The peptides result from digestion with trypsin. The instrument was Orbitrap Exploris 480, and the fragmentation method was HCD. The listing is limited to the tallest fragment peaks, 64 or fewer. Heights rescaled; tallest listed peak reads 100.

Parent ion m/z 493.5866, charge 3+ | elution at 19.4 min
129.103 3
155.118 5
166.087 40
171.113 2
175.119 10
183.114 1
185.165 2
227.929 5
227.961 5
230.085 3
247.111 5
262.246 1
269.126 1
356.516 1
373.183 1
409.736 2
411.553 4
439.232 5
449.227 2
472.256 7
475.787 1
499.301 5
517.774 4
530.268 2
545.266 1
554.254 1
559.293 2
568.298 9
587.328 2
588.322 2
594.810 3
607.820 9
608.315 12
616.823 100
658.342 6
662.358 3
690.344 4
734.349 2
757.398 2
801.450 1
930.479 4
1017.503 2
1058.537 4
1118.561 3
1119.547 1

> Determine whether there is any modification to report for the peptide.
Yes, specifically oxidation on M2.

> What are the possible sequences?
VM(+15.99)PTSERYPVQR (high, 99%)

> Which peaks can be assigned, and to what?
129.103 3 n/a
155.118 5 n/a
166.087 40 n/a
171.113 2 n/a
175.119 10 y1
183.114 1 b2-CH4SO
185.165 2 n/a
227.929 5 n/a
227.961 5 n/a
230.085 3 n/a
247.111 5 b2
262.246 1 n/a
269.126 1 n/a
356.516 1 n/a
373.183 1 internal SER
409.736 2 y6++
411.553 4 y10+++
439.232 5 n/a
449.227 2 n/a
472.256 7 p-CH4SO+++
475.787 1 n/a
499.301 5 y4
517.774 4 y8++
530.268 2 n/a
545.266 1 n/a
554.254 1 n/a
559.293 2 y9-H2O++
568.298 9 y9++
587.328 2 n/a
588.322 2 n/a
594.810 3 n/a
607.820 9 y10-H2O++
608.315 12 y10-NH3++
616.823 100 y10++
658.342 6 y11-CH4SO++
662.358 3 y5
690.344 4 y11++
734.349 2 internal PTSERY
757.398 2 n/a
801.450 1 n/a
930.479 4 y7-NH3
1017.503 2 n/a
1058.537 4 n/a
1118.561 3 y9-NH3
1119.547 1 n/a